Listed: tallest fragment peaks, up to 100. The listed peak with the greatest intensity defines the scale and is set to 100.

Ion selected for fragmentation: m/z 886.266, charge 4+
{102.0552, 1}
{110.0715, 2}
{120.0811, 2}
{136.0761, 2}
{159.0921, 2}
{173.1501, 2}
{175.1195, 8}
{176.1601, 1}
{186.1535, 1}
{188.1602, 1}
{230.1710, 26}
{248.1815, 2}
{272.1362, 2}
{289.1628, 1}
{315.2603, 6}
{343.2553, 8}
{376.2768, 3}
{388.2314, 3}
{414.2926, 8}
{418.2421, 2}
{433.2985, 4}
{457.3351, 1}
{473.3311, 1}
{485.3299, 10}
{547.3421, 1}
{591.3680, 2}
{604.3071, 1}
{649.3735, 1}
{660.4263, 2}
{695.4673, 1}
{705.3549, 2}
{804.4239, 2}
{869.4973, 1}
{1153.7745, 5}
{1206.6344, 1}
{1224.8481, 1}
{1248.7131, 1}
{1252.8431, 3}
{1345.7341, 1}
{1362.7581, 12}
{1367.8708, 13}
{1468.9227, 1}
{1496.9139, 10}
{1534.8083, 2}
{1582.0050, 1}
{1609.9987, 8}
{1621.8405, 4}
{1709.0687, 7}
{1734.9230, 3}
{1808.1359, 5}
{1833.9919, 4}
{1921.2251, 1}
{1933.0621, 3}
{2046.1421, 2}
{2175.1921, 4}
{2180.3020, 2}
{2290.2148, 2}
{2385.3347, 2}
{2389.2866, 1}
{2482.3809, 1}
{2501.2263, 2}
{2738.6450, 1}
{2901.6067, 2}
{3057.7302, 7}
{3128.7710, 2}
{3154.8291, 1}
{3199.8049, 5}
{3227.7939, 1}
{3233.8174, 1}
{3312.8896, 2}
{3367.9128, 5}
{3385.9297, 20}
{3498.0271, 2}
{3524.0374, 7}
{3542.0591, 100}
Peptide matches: {"[TMT6plex]-IAAPLTK[TMT6plex]VDEIVVLSGDNSK[TMT6plex]VTSEVNR": "almost certain"}
Elemental formula: C147[13C]12H272N37[15N]3O49 | Cleavages seen: 21 of 26 | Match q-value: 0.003 | Protein match: Flotillin-2 (FLOT2, Q14254) | Position in protein: 371-397 | Protein's organism: Homo sapiens | Measured neutral mass: 3541.035 Da | Order not shown by the fragments: P4-L5, T6-K7, G16-D17, S19-K20, S23-E24
Ions assigned: 3542.0591 p | 230.1710 whole tag | 1367.8708 b9 | 1362.7581 y10 | 485.3299 b3 | 1496.9139 b10 | 343.2553 b1 | 414.2926 b2 | 175.1195 y1 | 1609.9987 b11 | 1709.0687 b12 | 3057.7302 y24 | 315.2603 a1 | 3199.8049 y26 | 1808.1359 b13 | 3367.9128 b26 | 1153.7745 b7 | 1621.8405 y13 | 2175.1921 y18 | 1833.9919 y15 | 1933.0621 y16 | 1734.9230 y14 | 388.2314 y3 | 1252.8431 b8 | 1534.8083 y12 | 705.3549 y6 | 3128.7710 y25 | 2290.2148 y19 | 2180.3020 b17 | 2046.1421 y17 | 272.1362 y2-NH3 | 804.4239 y7 | 3154.8291 b24 | 1248.7131 y9 | 1582.0050 a11 | 1468.9227 a10 | 1921.2251 b14 | 695.4673 b5 | 1345.7341 y10-NH3 | 2738.6450 b20 | 1224.8481 a8 | 457.3351 a3 | 2389.2866 y20 | 102.0552 imm(E) | 604.3071 y5 | 289.1628 y2

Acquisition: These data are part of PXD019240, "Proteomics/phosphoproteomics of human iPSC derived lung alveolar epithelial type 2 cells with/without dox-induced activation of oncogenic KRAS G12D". The sample is from Homo sapiens. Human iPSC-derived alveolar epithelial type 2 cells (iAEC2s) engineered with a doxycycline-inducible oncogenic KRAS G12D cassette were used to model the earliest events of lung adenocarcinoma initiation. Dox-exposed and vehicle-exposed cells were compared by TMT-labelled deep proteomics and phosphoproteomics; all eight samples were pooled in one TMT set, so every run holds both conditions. Sample details: strain: iPSC line with NKX2-1 GFP and SFTPC tdTomato reporters; material: iPSC-derived alveolar epithelial type 2 cells; genotype: doxycycline-inducible KRAS G12D in AAVS1; extract: whole proteome; tmt mix: doxycycline vs vehicle. Digested with trypsin. Run on Q Exactive HF-X. The peak lists were processed by MaxQuant, which moves fragments of known charge to their 1+ m/z.